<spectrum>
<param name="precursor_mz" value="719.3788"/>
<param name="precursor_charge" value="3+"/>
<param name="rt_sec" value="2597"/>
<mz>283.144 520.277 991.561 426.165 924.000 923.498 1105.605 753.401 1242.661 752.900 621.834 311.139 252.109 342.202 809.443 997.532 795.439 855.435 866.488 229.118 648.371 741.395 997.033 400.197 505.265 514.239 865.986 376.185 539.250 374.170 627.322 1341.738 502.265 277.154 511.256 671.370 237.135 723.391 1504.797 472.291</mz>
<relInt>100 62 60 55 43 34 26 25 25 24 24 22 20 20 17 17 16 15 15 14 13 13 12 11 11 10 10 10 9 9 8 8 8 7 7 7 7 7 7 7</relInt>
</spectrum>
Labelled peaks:
* 520.277 = y4
* 648.371 = y5 +K
* 795.439 = y6 +F
* 991.561 = y8 +PV
* 1105.605 = y9 +N
* 1242.661 = y10 +H
* 621.834 = y10++
* 1341.738 = y11 +V
* 671.370 = y11++
* 1504.797 = y12 +Y
* 752.900 = y12++
* 809.443 = y13++ +I
* 865.986 = y14++ +L
* 923.498 = y15++ +D
* 997.033 = y16++ +F
* 311.139 = b2 +YF
* 426.165 = b3 +D
* 539.250 = b4 +L
* 502.265 = y4-H2O
* 283.144 = a2
* 511.256 = a4
* 229.118 = internal DL
* 237.135 = internal VH
* 252.109 = internal HN
* 277.154 = internal IY
* 342.202 = internal DLI
* 374.170 = internal PFE
* 376.185 = internal FDL
* 400.197 = internal YVH
* 472.291 = internal PVFK
* 505.265 = internal DLIY
* 514.239 = internal YVHN
* 753.401 = y12++ isotope
* 866.488 = y14++ isotope
* 924.000 = y15++ isotope
* 997.532 = y16++ isotope
Ranked matches:
1. YFDLIYVHNPVFKPFEK | 0.99
Mods: none
Formula: C108H150N22O25
Monoisotopic mass: 2155.1142 Da
Explained intensity: 95%
Cleavages seen: 12 of 16
Protein: Hepatocyte growth factor receptor (MET, P08581)
Position in protein: 830-846
Measured neutral mass: 2155.115 Da
Order taken from the database: P10-V11, P14-K17

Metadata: The sample was taken from Homo sapiens. Fragmented by HCD.